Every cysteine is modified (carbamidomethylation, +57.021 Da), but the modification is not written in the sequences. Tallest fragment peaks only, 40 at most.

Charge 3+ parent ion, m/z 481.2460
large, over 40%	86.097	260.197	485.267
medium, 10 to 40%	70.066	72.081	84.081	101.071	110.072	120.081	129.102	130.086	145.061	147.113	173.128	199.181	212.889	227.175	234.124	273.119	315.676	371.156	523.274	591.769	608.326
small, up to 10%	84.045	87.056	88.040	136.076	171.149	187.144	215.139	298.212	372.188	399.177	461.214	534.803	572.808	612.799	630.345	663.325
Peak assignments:
147.113  y1
260.197  y2
630.345  y6
315.676  y6 2+
399.177  b3
591.769  b10 2+
129.102  y1-H2O
130.086  y1-NH3
87.056  a1
234.124  a2
371.156  int PSAD
70.066  immonium P
84.081  immonium K-NH3
86.097  immonium L/I
88.040  immonium D
110.072  immonium H
120.081  immonium F
136.076  immonium Y
Peptide: NFHLYHPSADIK (prob. 0.90)
Chemical formula: C67H96N18O18; Precursor mass error: +0.8 ppm; Explained intensity: 56%; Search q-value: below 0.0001; Residues the ladder does not order: N1-H3, L4-H6, P7-D10

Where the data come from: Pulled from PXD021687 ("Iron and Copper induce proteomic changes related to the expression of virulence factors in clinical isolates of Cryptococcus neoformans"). Sample origin: Cryptococcus neoformans VNI. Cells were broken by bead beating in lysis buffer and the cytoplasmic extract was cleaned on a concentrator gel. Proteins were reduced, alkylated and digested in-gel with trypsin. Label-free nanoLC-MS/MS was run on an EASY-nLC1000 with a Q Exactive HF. Experimental condition: strain: clinical isolate 2807 (VNI); material: cytoplasmic protein extract of yeast cells; medium: minimal medium. The protease here was trypsin. Spectra from Q Exactive HF.